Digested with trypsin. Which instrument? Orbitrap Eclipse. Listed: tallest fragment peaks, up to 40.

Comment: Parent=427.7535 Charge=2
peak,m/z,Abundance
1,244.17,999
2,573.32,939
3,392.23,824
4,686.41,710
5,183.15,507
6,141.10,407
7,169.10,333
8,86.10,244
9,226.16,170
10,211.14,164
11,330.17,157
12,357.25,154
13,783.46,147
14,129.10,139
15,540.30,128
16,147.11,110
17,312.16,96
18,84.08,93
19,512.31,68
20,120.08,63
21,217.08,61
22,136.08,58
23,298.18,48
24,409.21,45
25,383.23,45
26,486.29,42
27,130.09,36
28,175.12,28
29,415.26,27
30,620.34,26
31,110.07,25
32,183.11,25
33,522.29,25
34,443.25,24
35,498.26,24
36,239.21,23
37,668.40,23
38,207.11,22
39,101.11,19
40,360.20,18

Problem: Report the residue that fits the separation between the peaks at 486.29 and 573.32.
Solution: Delta = 87.03; match: serine (S) (residue mass 87.03).

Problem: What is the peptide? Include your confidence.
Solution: APISELPK, 99%

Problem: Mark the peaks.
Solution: 244.17 y2; 573.32 y5; 392.23 y7++; 686.41 y6; 183.15 internal PI-CO; 141.10 a2; 169.10 b2; 86.10 immonium L/I; 226.16 y2-H2O; 211.14 internal PI; 330.17 internal ISE; 357.25 y3; 783.46 y7; 129.10 y1-H2O; 540.30 internal PISEL; 147.11 y1; 312.16 internal ISE-H2O; 84.08 immonium K-NH3; 217.08 internal SE; 298.18 internal PIS; 383.23 y7-H2O++; 486.29 y4; 130.09 y1-NH3; 443.25 internal ISEL; 498.26 b5; 668.40 y6-H2O; 101.11 immonium K